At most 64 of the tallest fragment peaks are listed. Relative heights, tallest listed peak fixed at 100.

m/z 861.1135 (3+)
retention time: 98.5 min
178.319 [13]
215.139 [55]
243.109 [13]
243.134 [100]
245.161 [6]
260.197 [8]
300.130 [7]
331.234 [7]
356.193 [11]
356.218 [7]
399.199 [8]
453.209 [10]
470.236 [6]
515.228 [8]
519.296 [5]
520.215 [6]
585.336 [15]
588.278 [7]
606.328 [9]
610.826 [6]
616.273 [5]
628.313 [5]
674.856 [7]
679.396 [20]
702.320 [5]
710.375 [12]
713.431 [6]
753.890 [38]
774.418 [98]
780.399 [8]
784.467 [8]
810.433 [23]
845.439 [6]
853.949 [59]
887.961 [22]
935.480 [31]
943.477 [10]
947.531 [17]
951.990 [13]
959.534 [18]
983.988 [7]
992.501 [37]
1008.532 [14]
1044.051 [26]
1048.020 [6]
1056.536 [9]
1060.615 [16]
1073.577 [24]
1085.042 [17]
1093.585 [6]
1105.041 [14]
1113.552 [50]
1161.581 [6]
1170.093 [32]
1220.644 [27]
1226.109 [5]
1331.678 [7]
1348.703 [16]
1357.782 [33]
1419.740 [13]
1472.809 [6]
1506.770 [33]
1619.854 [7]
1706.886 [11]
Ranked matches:
  IELGGQNYSISAQFNGKPASGMAIK	very likely
Modified residues: none
Formula: C113H181N31O36S
Intensity explained: 75%
Bonds covered: 19 of 24
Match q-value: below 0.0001
Measured neutral mass: 2580.319 Da
Order taken from the database: I1-E2, G16-K17, P18-A19, G21-M22, I24-K25
Peak identities:
a2: 215.139
int. QN: 243.109
b2: 243.134
y2: 260.197
int. GQN: 300.130
y3: 331.234
int. LGGQ: 356.193
b3: 356.218
int. PASGMA: 515.228
y5: 519.296
y6: 606.328
y12^2: 610.826
y13^2: 674.856
y14^2: 710.375
y15^2: 753.890
y8: 774.418
y23^3: 780.399
y16^2: 810.433
y17-NH3^2: 845.439
y17^2: 853.949
y18^2: 935.480
y10: 959.534
y19-NH3^2: 983.988
y19^2: 992.501
y20-NH3^2: 1048.020
y20^2: 1056.536
y11: 1073.577
y21^2: 1085.042
y22-NH3^2: 1105.041
y22^2: 1113.552
y23^2: 1170.093
y12: 1220.644
y24-NH3^2: 1226.109
y13-NH3: 1331.678
y13: 1348.703
y14: 1419.740
y15: 1506.770
y16: 1619.854
y17: 1706.886

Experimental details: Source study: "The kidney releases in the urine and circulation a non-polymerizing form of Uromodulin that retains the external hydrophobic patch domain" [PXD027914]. Digestion of the proteins employed trypsin. Fragmentation used: HCD.